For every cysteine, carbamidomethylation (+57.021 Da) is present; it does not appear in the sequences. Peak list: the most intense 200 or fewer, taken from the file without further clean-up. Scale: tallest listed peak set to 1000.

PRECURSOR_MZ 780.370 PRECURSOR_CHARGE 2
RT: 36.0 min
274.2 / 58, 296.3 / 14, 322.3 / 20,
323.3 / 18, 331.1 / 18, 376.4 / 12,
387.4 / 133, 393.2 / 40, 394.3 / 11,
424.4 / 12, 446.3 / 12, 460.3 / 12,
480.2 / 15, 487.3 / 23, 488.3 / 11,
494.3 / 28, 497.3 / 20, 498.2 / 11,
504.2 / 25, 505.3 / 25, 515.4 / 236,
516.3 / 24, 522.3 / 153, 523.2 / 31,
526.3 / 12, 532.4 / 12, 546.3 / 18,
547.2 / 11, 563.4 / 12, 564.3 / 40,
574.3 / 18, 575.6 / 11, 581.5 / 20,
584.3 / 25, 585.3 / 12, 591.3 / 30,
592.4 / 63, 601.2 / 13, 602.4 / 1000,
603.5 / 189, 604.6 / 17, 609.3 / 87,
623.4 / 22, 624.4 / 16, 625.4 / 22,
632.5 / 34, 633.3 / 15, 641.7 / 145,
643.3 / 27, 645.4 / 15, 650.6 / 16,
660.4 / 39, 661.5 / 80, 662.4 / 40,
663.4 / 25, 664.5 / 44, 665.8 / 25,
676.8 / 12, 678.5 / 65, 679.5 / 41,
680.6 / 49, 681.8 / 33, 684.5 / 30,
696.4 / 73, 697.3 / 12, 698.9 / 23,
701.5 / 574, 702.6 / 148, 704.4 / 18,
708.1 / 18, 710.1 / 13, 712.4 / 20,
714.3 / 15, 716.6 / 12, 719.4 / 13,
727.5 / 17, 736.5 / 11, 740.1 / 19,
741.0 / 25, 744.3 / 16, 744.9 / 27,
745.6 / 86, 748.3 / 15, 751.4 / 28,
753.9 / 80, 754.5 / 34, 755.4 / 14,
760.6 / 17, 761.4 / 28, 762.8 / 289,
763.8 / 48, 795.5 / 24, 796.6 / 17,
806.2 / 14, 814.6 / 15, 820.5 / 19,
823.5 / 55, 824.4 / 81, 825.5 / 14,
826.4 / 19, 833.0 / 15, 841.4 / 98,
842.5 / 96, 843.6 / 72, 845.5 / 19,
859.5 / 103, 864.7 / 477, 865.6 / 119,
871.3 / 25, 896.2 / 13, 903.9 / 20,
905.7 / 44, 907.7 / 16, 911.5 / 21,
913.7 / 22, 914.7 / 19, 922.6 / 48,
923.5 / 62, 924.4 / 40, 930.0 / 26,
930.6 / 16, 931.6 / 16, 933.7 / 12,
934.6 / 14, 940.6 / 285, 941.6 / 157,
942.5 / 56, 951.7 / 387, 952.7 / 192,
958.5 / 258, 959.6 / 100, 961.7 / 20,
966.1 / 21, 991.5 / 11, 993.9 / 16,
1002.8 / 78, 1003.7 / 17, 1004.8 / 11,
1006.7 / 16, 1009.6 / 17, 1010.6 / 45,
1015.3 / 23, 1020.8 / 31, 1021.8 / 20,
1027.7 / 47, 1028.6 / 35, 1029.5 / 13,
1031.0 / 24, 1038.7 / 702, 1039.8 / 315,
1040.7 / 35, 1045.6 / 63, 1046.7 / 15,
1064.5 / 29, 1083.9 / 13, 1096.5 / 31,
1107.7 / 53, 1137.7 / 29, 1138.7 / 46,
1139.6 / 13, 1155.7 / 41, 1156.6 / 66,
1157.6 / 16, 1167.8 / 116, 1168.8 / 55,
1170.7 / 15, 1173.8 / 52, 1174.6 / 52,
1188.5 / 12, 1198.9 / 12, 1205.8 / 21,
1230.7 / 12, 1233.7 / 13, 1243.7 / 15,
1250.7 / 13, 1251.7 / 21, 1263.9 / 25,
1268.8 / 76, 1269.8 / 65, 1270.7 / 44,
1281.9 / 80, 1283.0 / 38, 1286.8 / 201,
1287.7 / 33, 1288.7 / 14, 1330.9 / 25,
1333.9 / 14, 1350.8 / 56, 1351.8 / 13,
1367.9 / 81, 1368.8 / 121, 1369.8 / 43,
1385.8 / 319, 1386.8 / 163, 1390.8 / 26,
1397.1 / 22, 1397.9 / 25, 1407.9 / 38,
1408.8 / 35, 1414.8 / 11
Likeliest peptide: YDNESSYVSQLVR (confidence 99%)
Elemental formula: C67H102N18O25; Monoisotopic mass: 1558.7264 Da; Intensity explained: 64%; Neutral mass: 1558.725 Da; Cleavage: one end was not made by the enzyme; Stretches of unproven order: Y1-D2
Explained peaks: y2 (274.2), y3 (387.4), b3 (393.2), b3 M+1 (394.3), a4 (494.3), b4-18 (504.2), b4-17 (505.3), y4 (515.4), y4 M+1 (516.3), b4 (522.3), b4 M+1 (523.2), b5-18 (591.3), b5-17 (592.4), y5 (602.4), y5 M+1 (603.5), b5 (609.3), y11^2 (641.7), y6-17 (684.5), b6 (696.4), b6 M+1 (697.3), y6 (701.5), y6 M+1 (702.6), b7-18 (841.4), b7 (859.5), y7 (864.7), y7 M+1 (865.6), b8-18 (940.6), b8-18 M+1 (941.6), y8 (951.7), y8 M+1 (952.7), b8 (958.5), b8 M+1 (959.6), y9-18 (1020.8), y9-18 M+1 (1021.8), y9 (1038.7), y9 M+1 (1039.8), b9 (1045.6), b9 M+1 (1046.7), b10-17 (1156.6), b10-17 M+1 (1157.6), y10 (1167.8), y10 M+1 (1168.8), y11-18 (1263.9), b11 (1286.8), b11 M+1 (1287.7), b12-18 (1367.9), b12-17 (1368.8), b12-17 M+1 (1369.8), b12 (1385.8), b12 M+1 (1386.8)

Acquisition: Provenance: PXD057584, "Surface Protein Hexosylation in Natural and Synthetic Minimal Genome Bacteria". Species in the dataset: Mycoplasmoides genitalium G37 and Mycoplasma mycoides subsp. capri str. GM12. Conditions of this sample: strain: JCVI-Syn3A; material: membrane-enriched cell fraction; genotype: synthetic minimal genome; medium: SP4 medium with 3 mg/mL maltose; time: stationary phase; extract: trypsin/Lys-C digest, C18 cleanup. The sample was digested using trypsin. Data were collected on LTQ Orbitrap Velos Pro. Fragment tolerance: 0.5 m/z.